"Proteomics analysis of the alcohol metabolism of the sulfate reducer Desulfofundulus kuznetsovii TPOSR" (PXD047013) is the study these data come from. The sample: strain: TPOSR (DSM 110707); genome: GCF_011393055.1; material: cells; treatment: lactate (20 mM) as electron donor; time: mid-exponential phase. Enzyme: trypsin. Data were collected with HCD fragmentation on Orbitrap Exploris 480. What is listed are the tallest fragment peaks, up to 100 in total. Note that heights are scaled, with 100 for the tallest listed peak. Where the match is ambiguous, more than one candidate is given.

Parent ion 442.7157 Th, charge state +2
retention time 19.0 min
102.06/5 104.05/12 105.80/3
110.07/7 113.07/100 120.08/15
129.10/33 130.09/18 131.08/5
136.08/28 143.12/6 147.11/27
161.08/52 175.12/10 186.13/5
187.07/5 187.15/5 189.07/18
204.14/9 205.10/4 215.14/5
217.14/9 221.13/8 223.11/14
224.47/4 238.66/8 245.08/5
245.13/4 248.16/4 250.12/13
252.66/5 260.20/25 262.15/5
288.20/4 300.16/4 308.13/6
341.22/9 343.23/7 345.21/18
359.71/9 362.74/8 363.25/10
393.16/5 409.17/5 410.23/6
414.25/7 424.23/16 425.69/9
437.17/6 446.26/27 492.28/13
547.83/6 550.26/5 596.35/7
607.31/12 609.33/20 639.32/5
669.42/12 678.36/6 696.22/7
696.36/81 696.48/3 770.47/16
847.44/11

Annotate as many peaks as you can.
| m/z | ion |
|---|---|
| 696.36 | y6 |
| 161.08 | a2 |
| 129.10 | y1-H2O |
| 136.08 | imm Y |
| 446.26 | y4 |
| 147.11 | y1 |
| 260.20 | y2 |
| 609.33 | y5 |
| 189.07 | b2 |
| 130.09 | y1-NH3 |
| 104.05 | imm M |
| 437.17 | int(SYGE) |
| 308.13 | int(SYG) |
| 678.36 | y6-H2O |
| 102.06 | imm E |
| 300.16 | int(GEL) |

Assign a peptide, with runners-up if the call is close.
1. GMSYGELK, high, 98%

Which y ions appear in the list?
y1, y2, y4, y5 and y6.

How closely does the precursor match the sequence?
Calculated m/z: 442.7128; error: +6.7 ppm.

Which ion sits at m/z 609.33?
Assignment for m/z 609.33: y5, i.e. the last 5 residues (YGELK), charge 1+.